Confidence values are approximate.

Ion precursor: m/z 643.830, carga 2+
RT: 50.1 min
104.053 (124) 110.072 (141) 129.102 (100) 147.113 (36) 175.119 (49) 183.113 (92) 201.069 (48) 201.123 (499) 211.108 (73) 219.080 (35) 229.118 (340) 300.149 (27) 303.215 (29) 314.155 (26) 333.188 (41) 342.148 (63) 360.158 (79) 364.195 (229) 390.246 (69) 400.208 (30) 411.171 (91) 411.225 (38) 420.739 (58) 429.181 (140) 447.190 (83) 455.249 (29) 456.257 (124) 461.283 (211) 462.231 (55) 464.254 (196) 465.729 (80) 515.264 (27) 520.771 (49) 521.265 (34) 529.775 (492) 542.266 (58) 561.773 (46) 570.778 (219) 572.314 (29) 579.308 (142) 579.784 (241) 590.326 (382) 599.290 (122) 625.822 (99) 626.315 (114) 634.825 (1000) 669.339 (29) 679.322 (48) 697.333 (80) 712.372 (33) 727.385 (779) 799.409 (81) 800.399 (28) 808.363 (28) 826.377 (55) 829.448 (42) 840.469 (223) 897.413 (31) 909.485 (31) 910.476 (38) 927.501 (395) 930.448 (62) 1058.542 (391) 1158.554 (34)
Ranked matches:
1. EVMSLHEASRK, probability 0.99
Mods: none; Molecular formula: C53H91N17O18S; Intensity explained: 82%; Source protein: Epiplakin (EPPK1, P58107); Protein positions: 1909-1919; Order taken from the database: none
Identified fragments:
104.053 → imm M
110.072 → imm H
129.102 → y1-H2O
147.113 → y1
201.069 → int(MS-H2O)
201.123 → a2
211.108 → b2-H2O
219.080 → int(MS)
229.118 → b2
303.215 → y2
342.148 → b3-H2O
360.158 → b3
364.195 → y6^2
390.246 → y3
420.739 → y7^2
429.181 → b4-H2O
447.190 → b4
455.249 → y8-H2O^2
461.283 → y4
464.254 → y8^2
520.771 → y9-H2O^2
521.265 → y9-NH3^2
529.775 → y9^2
542.266 → b5-H2O
561.773 → b10-H2O^2
570.778 → b10^2
572.314 → y5-H2O
579.308 → y10^2
590.326 → y5
634.825 → parent-H2O^2
669.339 → a6
679.322 → b6-H2O
697.333 → b6
727.385 → y6
808.363 → b7-H2O
826.377 → b7
840.469 → y7
897.413 → b8
909.485 → y8-H2O
910.476 → y8-NH3
927.501 → y8
1058.542 → y9

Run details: Sample species: Homo sapiens. Recorded for this sample: strain: HCC1143; material: cells; extract: HLA class I bound peptides (immunoprecipitation); method: Q Exactive. Precursors were fragmented using HCD.